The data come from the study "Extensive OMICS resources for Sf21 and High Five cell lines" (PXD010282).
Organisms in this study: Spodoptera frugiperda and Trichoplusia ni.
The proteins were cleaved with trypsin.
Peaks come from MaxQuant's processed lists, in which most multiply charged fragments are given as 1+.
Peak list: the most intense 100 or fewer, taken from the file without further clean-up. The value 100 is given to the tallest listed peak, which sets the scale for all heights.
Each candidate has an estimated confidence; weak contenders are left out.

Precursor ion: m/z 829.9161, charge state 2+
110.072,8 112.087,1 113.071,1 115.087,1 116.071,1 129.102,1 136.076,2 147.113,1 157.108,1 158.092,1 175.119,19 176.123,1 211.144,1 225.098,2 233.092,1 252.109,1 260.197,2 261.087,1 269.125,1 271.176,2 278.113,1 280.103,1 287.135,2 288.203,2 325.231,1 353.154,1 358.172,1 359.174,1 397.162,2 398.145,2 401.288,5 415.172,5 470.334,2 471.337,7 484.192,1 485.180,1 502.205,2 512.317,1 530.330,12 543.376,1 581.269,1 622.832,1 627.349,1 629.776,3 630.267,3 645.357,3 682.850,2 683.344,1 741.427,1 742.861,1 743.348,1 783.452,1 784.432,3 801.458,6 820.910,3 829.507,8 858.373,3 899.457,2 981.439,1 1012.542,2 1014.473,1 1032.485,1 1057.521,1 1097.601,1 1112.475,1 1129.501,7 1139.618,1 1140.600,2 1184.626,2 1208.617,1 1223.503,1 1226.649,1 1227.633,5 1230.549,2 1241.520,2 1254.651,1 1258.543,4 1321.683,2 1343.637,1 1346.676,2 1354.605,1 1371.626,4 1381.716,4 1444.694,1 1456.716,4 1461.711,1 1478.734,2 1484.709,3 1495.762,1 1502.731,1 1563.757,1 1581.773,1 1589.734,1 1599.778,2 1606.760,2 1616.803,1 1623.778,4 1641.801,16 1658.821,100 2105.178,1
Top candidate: YNHSQIDRDEIIR [very high]
PTMs: none
Chemical formula: C70H111N23O24
Monoisotopic mass: 1657.8172 Da
Error: +0.3 ppm
Intensity explained: 76%
Backbone bonds with an ion: 12 of 12
Stretches of unproven order: none
Explained peaks: 175.119 [y1]; 288.203 [y2]; 401.288 [y3]; 530.330 [y4]; 645.357 [y5]; 801.458 [y6]; 622.832 [y10++]; 1381.716 [y11]; 1495.762 [y12]; 278.113 [b2]; 415.172 [b3]; 502.205 [b4]; 630.267 [b5]; 743.348 [b6]; 858.373 [b7]; 1014.473 [b8]; 1129.501 [b9]; 1258.543 [b10]; 629.776 [b10++]; 1371.626 [b11]; 1484.709 [b12]; 742.861 [b12++]; 157.108 [y1-H2O]; 158.092 [y1-NH3]; 271.176 [y2-NH3]; 512.317 [y4-H2O]; 627.349 [y5-H2O]; 783.452 [y6-H2O]; 784.432 [y6-NH3]; 899.457 [y7-NH3]; 1012.542 [y8-NH3]; 1139.618 [y9-H2O]; 1140.600 [y9-NH3]; 1226.649 [y10-H2O]; 1227.633 [y10-NH3]; 682.850 [y11-NH3++]; 1478.734 [y12-NH3]; 261.087 [b2-NH3]; 397.162 [b3-H2O]; 398.145 [b3-NH3]; 484.192 [b4-H2O]; 485.180 [b4-NH3]; 1112.475 [b9-NH3]; 1241.520 [b10-NH3]; 1354.605 [b11-NH3]; 1230.549 [a10]; 1343.637 [a11]; 1456.716 [a12]; 820.910 [prec-H2O++]; 1658.821 [prec]; 225.098 [int(HS)]; 252.109 [int(NH)]; 353.154 [int(HSQ)]; 110.072 [imm H]; 112.087 [imm R-NH3]; 136.076 [imm Y]; 176.123 [y1 isotope]